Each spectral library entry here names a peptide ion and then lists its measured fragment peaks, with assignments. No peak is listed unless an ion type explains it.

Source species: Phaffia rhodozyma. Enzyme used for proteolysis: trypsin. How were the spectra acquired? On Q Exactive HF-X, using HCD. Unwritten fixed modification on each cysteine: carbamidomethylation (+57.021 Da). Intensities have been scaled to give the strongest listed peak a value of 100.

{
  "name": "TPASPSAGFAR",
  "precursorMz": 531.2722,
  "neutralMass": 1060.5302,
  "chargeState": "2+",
  "mz": [120.0808,141.1021,157.0973,159.0766,169.0971,171.1127,175.1190,185.0924,199.1076,238.1188,252.1340,256.1291,270.1444,329.1827,339.1655,353.1869,357.1768,387.6980,396.7036,450.2473,480.7482,521.2826,522.2628,608.3138,705.3674,792.3995,863.4363,960.4915],
  "y": [11.3,11.4,4.1,4.5,20.2,32.9,18.5,4.1,32.6,4.1,12.7,19.1,26.5,5.2,10.8,19.9,15.7,15.9,6.3,6.4,20.8,6.0,8.8,11.8,100.0,50.0,45.7,4.7],
  "ion": ["imm(F)","int PA-CO","int SP-CO","int AS","int PA","a2","y1","int SP","b2","int PAS-H2O","b3-H2O","int PAS","b3","a4","b4-H2O","y7 2+","b4","y8-H2O 2+","y8 2+","y4","y10 2+","y5","prec-H2O 2+","y6","y7","y8","y9","y10"]
}
Match confidence: very high

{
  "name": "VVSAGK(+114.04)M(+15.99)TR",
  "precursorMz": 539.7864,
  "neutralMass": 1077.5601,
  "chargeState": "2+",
  "mz": [131.0814,159.0764,171.1492,175.1189,187.1076,199.1441,216.0978,268.1659,286.1760,333.1742,361.6841,397.2036,423.2020,431.7121,440.7186,490.2530,658.3636,665.3422,722.3618,729.3981,793.3985,816.4322,880.4305],
  "y": [8.3,19.7,100.0,51.8,5.7,42.9,6.0,5.8,8.0,6.6,18.3,11.8,11.3,5.3,32.3,9.2,12.2,6.4,28.0,9.1,18.6,66.1,80.8],
  "ion": ["int SA-CO","int SA","a2","y1","int VS","b2","int SAG","b3-H2O","b3","y4 2+","y5 2+","y6 2+","y3","y7-H2O 2+","y7 2+","y8 2+","y5-CH4SO","y4","y5","y6-CH4SO","y6","y7-CH4SO","y7"]
}
Match confidence: very high

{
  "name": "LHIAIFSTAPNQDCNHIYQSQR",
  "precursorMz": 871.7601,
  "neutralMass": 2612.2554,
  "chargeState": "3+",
  "mz": [110.0713,133.0429,136.0756,175.1188,223.1555,251.1500,364.2336,390.2085,435.2702,518.2665,548.3544,681.3319,794.4133,821.8531,830.3665,865.8842,959.9247,1033.4592,1033.9615,1125.5164,1659.7361],
  "y": [19.1,10.0,63.7,25.3,16.4,100.0,49.3,9.4,37.9,10.4,14.5,25.5,8.4,7.7,41.9,10.7,15.6,16.7,25.7,11.1,22.3],
  "ion": ["imm(H)","imm(C(cam))","imm(Y)","y1","a2","b2","b3","y3","b4","y4","b5","y5","y6","y13-NH3 2+","y13 2+","y14 2+","y16 2+","y17 2+","y17 2+ M+1","y19 2+","y13"]
}
Match confidence: very high

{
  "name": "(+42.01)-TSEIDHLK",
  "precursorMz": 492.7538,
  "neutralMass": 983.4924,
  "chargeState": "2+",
  "mz": [110.0715,116.0710,129.1023,130.0861,144.0655,147.1126,213.0869,260.1964,342.1291,366.1762,368.7026,397.2550,421.2239,512.2830,625.3661,754.4055,841.4418],
  "y": [100.0,18.1,23.2,10.4,14.1,20.5,14.0,9.2,9.0,11.7,9.0,14.0,17.0,20.2,36.9,10.1,28.9],
  "ion": ["imm(H)","a1","y1-H2O","y1-NH3","b1","y1","b2-H2O","y2","b3-H2O","int IDH","y6-H2O 2+","y3","y7 2+","y4","y5","y6","y7"]
}
Match confidence: very high

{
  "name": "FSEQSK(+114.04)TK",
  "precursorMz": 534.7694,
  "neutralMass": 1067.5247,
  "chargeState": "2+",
  "mz": [120.0809,129.1023,130.0864,147.1128,189.0871,199.0719,207.1127,217.0826,217.0977,230.1499,235.1075,240.0971,248.1604,258.1094,346.1397,408.7141,461.2376,490.2994,577.3290,687.3789,688.3647,705.3887,816.4214,834.4305,921.4634],
  "y": [100.0,31.4,6.1,24.9,8.6,4.4,46.3,7.7,18.1,24.4,21.2,10.3,97.3,8.9,12.1,6.7,5.3,11.0,36.7,9.1,14.8,23.7,10.1,40.2,39.5],
  "ion": ["imm(F)","y1-H2O","y1-NH3","y1","int SE-CO","int SE-H2O","a2","int SE","b2-H2O","y2-H2O","b2","int EQ-H2O","y2","int EQ","b3-H2O","y6-H2O 2+","y7 2+","y3","y4","y5-H2O","y5-NH3","y5","y6-H2O","y6","y7"]
}
Match confidence: very high